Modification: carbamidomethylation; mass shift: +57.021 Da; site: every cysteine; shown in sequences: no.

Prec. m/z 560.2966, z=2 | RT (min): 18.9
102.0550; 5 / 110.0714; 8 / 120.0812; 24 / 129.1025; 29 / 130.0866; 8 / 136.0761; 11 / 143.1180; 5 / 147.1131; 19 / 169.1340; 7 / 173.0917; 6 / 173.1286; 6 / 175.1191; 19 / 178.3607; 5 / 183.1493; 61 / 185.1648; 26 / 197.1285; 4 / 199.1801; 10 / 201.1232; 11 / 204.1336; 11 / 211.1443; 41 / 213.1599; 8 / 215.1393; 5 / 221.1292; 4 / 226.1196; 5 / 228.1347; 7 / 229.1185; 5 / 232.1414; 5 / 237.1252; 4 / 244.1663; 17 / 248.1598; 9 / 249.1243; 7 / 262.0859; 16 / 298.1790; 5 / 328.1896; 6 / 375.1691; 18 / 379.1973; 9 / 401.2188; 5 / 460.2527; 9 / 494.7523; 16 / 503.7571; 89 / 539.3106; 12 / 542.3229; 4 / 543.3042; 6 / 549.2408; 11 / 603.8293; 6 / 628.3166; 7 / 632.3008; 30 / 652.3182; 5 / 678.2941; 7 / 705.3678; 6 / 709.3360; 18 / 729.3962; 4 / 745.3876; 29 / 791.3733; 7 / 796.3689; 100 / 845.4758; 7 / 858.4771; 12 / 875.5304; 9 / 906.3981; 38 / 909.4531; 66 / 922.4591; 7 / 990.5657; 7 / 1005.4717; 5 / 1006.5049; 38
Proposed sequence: IPLSGCIMTK, 99%
Calculated monoisotopic mass: 1118.5828 Da
Matched intensity: 53%
Backbone bonds with an ion: 9 of 9
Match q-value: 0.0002
From protein: Flagellar biosynthesis protein FlhF (VC_2068, Q9KQD2)
Location: 418-427
Species: Vibrio cholerae
Neutral mass: 1118.579 Da
Stretches of unproven order: none
Peak labels: 129.10: y1-18, 130.09: y1-17, 147.11: y1, 173.13: internal-LS-28, 183.15: a2, 201.12: internal-LS, 211.14: b2, 248.16: y2, 379.20: y3, 494.75: y9-18(2+), 503.76: y9(2+), 628.32: b6, 652.32: y5, 709.34: y6, 796.37: y7, 909.45: y8, 1006.50: y9

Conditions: The sample was prepared from Vibrio cholerae O1 biovar El Tor str. N16961. Cells lysed by French Press, membranes pelleted by ultracentrifugation, SDS-PAGE gel cut into 10 bands, in-gel trypsin digestion, nanoLC-MS/MS on Orbitrap Fusion Lumos, data-dependent acquisition. The sample: strain: N16961; material: membrane fraction; fraction: gel band 10. Enzyme: trypsin. The measurements were made on Orbitrap Fusion Lumos.